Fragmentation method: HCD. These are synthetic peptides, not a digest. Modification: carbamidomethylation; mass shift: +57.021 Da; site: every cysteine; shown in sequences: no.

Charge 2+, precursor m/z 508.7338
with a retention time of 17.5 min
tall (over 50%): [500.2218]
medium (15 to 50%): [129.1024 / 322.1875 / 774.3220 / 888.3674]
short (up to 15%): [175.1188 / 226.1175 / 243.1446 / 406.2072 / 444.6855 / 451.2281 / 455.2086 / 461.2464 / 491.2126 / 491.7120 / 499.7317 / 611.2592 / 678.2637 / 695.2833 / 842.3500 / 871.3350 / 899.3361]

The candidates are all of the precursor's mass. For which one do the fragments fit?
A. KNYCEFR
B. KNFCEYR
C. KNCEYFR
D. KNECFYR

Candidate A, KNYCEFR.

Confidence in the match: 99%
Explained peaks: 175.12: y1; 226.12: b2-NH3; 243.14: b2; 322.19: y2; 406.21: b3; 444.69: y6 2+; 451.23: y3; 499.73: parent-H2O 2+; 500.22: parent-NH3 2+; 611.26: y4; 695.28: b5; 774.32: y5; 842.35: b6; 871.34: y6-NH3; 888.37: y6